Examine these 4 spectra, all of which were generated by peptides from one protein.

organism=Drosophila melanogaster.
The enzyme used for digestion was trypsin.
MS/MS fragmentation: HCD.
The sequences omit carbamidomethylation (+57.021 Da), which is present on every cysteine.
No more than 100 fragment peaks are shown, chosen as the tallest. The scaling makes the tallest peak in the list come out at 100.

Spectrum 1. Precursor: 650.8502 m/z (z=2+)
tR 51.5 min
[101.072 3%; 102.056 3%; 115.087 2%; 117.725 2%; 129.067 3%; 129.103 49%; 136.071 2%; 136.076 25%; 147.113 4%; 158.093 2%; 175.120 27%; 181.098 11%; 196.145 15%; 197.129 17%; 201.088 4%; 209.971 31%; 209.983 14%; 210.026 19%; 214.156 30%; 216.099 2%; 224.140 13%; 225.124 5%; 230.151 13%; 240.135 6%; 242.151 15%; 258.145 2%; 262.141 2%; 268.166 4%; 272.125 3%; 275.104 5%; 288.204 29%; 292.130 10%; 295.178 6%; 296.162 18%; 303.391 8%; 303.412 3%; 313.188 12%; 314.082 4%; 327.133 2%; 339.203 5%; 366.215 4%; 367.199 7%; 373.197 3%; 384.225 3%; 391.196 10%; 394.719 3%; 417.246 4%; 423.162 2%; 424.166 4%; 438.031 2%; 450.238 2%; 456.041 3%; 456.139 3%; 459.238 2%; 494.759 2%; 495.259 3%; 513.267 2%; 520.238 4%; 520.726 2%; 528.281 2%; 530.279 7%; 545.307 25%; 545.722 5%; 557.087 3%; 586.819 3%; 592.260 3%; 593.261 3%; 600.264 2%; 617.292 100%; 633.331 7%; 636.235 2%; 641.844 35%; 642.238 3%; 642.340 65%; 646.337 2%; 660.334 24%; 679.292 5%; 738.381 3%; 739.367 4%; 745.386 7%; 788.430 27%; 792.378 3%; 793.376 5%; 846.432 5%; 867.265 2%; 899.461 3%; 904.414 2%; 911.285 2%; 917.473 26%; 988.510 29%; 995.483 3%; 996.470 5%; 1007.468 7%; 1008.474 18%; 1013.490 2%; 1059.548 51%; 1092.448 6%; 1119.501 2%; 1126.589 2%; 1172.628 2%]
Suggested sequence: QLAAEKDQEIR [secure, 99%]
Annotated peaks: 175.120 [y1+] | 288.204 [y2+] | 417.246 [y3+] | 545.307 [y4+] | 660.334 [y5+] | 788.430 [y6+] | 394.719 [y6++] | 917.473 [y7+] | 459.238 [y7++] | 988.510 [y8+] | 494.759 [y8++] | 1059.548 [y9+] | 530.279 [y9++] | 1172.628 [y10+] | 586.819 [y10++] | 242.151 [b2+] | 313.188 [b3+] | 384.225 [b4+] | 513.267 [b5+] | 1013.490 [b9+] | 1126.589 [b10+] | 158.093 [y1-NH3+] | 528.281 [y4-NH3+] | 899.461 [y7-H2O+] | 450.238 [y7-H2O++] | 224.140 [b2-H2O+] | 225.124 [b2-NH3+] | 295.178 [b3-H2O+] | 296.162 [b3-NH3+] | 366.215 [b4-H2O+] | 367.199 [b4-NH3+] | 495.259 [b5-H2O+] | 738.381 [b7-H2O+] | 739.367 [b7-NH3+] | 995.483 [b9-H2O+] | 996.470 [b9-NH3+] | 101.072 [a1+] | 214.156 [a2+] | 641.844 [prec-H2O++] | 642.340 [prec-NH3++] | 201.088 [int. AE] | 230.151 [int. EK-CO] | 240.135 [int. EK-H2O] | 258.145 [int. EK] | 272.125 [int. AAE] | 102.056 [imm. E]
Further peaks fit a co-eluting peptide: YQSQLSSAGDDK, 2+, precursor 649.80. Ions: 147.113 [y1+] | 262.141 [y2+] | 292.130 [b2+] | 592.260 [y6+] | 679.292 [y7+] | 792.378 [y8+] | 1007.468 [y10+]

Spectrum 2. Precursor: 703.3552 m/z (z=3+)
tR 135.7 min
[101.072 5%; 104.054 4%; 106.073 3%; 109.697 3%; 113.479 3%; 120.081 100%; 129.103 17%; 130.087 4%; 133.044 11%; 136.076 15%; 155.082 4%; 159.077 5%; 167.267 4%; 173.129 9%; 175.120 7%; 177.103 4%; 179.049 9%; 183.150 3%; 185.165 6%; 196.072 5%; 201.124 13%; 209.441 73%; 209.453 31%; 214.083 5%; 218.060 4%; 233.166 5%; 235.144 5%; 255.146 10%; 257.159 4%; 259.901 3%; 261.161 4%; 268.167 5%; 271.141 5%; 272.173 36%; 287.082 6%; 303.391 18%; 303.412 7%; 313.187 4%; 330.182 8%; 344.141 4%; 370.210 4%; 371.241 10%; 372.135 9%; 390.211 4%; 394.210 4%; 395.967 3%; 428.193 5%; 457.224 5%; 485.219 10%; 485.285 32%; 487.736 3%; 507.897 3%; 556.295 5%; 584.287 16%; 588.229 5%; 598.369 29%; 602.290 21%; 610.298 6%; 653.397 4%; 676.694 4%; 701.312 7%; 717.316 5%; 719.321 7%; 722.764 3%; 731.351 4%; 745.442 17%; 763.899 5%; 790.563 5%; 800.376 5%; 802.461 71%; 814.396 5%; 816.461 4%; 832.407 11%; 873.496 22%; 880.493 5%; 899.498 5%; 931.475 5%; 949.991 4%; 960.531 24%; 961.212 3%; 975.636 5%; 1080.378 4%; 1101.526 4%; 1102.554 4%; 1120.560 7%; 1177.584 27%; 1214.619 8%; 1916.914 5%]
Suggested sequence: LSFPGGCLVGCSAGFLNVPR [secure, 99%]
Annotated peaks: 175.120 [y1+] | 272.173 [y2+] | 371.241 [y3+] | 485.285 [y4+] | 598.369 [y5+] | 745.442 [y6+] | 802.461 [y7+] | 873.496 [y8+] | 960.531 [y9+] | 1120.560 [y10+] | 1177.584 [y11+] | 201.124 [b2+] | 719.321 [b7+] | 832.407 [b8+] | 931.475 [b9+] | 255.146 [y2-NH3+] | 1102.554 [y10-H2O+] | 330.182 [b3-H2O+] | 701.312 [b7-H2O+] | 814.396 [b8-H2O+] | 1916.914 [b19-NH3+] | 173.129 [a2+] | 155.082 [int. PG] | 159.077 [int. SA] | 218.060 [int. GC] | 233.166 [int. FL-CO] | 261.161 [int. FL] | 372.135 [int. PGGC] | 485.219 [int. PGGCL] | 584.287 [int. PGGCLV] | 120.081 [imm. F] | 133.044 [imm. C(cam)]
Further peaks fit a co-eluting peptide: TVKQPVYVSDVAQAIINAAKDPDSAGR, 4+, precursor 704.13. Ions: 390.211 [y4+] | 602.290 [y6+] | 653.397 [b6+] | 717.316 [y7+] | 816.461 [b7+] | 1101.526 [y11+] | 1214.619 [y12+]

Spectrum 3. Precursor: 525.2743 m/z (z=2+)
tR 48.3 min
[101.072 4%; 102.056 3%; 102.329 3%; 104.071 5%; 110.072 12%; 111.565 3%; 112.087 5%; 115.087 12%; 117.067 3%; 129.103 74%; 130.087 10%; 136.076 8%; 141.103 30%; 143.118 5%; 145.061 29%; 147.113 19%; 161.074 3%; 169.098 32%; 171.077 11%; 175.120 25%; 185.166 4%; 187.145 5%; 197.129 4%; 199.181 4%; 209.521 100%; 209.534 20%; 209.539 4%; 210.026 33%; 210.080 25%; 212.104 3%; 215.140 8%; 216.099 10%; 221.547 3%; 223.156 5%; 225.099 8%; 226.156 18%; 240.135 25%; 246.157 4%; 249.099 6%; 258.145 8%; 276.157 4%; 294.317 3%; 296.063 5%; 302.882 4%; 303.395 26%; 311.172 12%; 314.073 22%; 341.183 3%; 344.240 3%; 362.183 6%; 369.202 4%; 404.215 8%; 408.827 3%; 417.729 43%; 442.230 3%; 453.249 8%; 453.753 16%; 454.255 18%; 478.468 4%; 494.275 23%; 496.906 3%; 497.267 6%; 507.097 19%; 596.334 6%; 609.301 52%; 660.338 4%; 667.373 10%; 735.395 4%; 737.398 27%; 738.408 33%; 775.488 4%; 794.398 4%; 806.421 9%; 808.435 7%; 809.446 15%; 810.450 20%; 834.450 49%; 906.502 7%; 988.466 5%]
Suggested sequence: SGAPKDTFAR [secure, 99%]
Annotated peaks: 175.120 [y1+] | 246.157 [y2+] | 494.275 [y4+] | 609.301 [y5+] | 737.398 [y6+] | 369.202 [y6++] | 834.450 [y7+] | 417.729 [y7++] | 453.249 [y8++] | 145.061 [b2+] | 216.099 [b3+] | 117.067 [a2+] | 341.183 [int. PKD] | 442.230 [int. PKDT] | 660.338 [int. PKDTFA] | 112.087 [imm. R-NH3]

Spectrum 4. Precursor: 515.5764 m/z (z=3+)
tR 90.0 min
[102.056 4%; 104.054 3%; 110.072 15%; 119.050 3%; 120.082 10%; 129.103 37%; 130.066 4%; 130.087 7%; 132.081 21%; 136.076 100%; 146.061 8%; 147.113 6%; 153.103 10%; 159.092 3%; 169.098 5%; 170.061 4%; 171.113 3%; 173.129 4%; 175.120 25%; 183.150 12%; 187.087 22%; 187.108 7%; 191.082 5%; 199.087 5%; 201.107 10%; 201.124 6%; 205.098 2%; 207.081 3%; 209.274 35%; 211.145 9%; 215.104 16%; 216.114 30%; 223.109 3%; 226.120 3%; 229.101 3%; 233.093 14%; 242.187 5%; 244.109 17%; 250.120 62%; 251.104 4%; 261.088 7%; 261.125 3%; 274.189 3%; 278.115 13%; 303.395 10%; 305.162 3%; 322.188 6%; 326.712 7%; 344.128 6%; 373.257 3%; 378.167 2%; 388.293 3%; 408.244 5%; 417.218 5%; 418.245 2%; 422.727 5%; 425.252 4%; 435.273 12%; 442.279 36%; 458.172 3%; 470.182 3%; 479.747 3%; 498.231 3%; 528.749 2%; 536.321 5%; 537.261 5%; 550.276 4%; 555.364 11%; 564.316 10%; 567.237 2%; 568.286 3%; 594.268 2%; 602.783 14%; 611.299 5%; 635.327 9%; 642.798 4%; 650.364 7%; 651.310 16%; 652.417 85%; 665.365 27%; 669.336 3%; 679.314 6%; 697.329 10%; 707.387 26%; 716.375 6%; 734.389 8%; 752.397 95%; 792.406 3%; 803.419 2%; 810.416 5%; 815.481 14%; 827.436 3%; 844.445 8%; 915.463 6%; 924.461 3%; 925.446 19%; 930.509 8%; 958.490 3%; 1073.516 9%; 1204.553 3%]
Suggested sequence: GWPMDNHGNYVVR [secure, 98%]
Annotated peaks: 175.120 [y1+] | 274.189 [y2+] | 373.257 [y3+] | 536.321 [y4+] | 650.364 [y5+] | 707.387 [y6+] | 844.445 [y7+] | 422.727 [y7++] | 958.490 [y8+] | 479.747 [y8++] | 1073.516 [y9+] | 537.261 [y9++] | 1204.553 [y10+] | 602.783 [y10++] | 651.310 [y11++] | 244.109 [b2+] | 528.749 [y9-NH3++] | 594.268 [y10-NH3++] | 642.798 [y11-NH3++] | 216.114 [a2+] | 344.128 [int. PMD] | 458.172 [int. PMDN] | 104.054 [imm. M] | 110.072 [imm. H] | 136.076 [imm. Y] | 159.092 [imm. W]

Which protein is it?
Electron transfer flavoprotein-ubiquinone oxidoreductase (Etf-QO, Q7JWF1).

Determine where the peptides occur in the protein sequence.
QLAAEKDQEIR (78-88), GWPMDNHGNYVVR (152-164), SGAPKDTFAR (213-222), LSFPGGCLVGCSAGFLNVPR (367-386).

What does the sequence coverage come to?
The covered part amounts to 54 of 604 residues (9%).